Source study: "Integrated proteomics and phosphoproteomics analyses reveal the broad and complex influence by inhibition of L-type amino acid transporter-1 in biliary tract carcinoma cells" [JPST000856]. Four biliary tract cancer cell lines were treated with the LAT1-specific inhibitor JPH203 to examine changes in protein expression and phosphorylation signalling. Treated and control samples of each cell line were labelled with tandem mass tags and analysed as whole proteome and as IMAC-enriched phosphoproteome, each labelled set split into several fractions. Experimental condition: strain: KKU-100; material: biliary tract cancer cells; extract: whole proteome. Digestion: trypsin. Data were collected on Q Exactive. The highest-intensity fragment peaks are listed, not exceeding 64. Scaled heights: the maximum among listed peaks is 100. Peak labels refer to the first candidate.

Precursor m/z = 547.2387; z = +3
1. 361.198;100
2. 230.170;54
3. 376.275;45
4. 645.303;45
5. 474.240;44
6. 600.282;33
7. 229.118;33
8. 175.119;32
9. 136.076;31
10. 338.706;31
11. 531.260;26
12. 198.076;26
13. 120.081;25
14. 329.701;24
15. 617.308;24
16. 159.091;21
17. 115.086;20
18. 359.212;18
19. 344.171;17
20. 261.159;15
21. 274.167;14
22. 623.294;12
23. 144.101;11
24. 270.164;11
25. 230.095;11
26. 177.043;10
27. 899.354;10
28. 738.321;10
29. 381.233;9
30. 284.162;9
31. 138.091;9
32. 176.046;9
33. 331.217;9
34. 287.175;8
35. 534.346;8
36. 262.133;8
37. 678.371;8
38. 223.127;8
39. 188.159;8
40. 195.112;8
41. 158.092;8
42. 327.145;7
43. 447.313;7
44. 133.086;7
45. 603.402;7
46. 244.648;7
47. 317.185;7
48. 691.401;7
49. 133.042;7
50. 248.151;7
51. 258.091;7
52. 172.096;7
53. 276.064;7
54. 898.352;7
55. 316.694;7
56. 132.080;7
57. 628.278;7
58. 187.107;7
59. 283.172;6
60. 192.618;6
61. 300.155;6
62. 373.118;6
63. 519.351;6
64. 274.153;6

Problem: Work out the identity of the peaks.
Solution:
imm. F 120.081
imm. C(cam) 133.042
y1-NH3 158.092
imm. W 159.091
y1 175.119
intact tag 230.170
a1 331.217
y2-NH3 344.171
b1 359.212
y2 361.198
internal-PC[Carbamidomethyl]D 373.118
b2 474.240
b3 531.260
a4 617.308
y4 623.294
b4-NH3 628.278
b4 645.303
y5 738.321
y6 898.352

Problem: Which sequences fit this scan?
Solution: [TMT6plex]-EDGNPC[Carbamidomethyl]DFDWR
Certainty: almost certain
Alternatives: none

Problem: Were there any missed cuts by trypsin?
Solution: None.